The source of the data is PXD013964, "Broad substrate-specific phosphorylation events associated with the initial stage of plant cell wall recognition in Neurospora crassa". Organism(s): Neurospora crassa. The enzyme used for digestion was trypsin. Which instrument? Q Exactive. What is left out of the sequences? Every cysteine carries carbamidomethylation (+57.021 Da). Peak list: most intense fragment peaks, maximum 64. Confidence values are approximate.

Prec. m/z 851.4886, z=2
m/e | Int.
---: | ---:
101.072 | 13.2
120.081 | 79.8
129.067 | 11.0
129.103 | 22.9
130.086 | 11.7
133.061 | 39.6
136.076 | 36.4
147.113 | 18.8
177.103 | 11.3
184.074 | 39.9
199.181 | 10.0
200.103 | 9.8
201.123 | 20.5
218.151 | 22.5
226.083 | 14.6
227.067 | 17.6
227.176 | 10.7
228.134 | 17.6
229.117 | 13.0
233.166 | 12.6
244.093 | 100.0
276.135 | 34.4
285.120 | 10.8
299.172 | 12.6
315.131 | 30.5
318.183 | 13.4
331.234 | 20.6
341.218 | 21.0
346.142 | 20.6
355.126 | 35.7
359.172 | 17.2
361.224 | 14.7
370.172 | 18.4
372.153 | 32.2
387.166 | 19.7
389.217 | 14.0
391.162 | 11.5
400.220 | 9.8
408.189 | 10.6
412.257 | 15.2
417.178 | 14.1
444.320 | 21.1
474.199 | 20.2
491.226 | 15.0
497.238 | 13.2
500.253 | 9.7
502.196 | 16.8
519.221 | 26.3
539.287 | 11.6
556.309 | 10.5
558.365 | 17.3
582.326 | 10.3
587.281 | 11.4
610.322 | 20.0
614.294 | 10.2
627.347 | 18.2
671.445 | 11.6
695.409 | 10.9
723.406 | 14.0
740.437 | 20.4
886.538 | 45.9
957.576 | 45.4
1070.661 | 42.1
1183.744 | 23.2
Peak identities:
147.113	y1 +K
218.151	y2 +A
331.234	y3 +L
444.320	y4 +L
558.365	y5 +N
671.445	y6 +L
886.538	y9 +GSA
957.576	y10 +A
1070.661	y11 +L
1183.744	y12 +I
244.093	b2 +DQ
315.131	b3 +A
372.153	b4 +G
519.221	b5 +F
129.103	y1-H2O
130.086	y1-NH3
201.123	y2-NH3
226.083	b2-H2O
227.067	b2-NH3
355.126	b4-NH3
502.196	b5-NH3
614.294	b6-H2O
491.226	a5
129.067	internal AG
199.181	internal IL-CO
200.103	internal QA
227.176	internal IL
228.134	internal LN
276.135	internal AGF
299.172	internal ALN
318.183	internal GFI
341.218	internal LNL
389.217	internal AGFI
412.257	internal ALNL
101.072	imm Q
120.081	imm F
Suggested sequence: DQAGFILAGSALNLLAK
Estimated confidence: 0.90
Competing matches: none
PTMs: none
Elemental formula: C77H128N20O23
Calculated mass: 1700.9461 Da
Bond coverage: 13 of 16
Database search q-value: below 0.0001
Organism: Neurospora crassa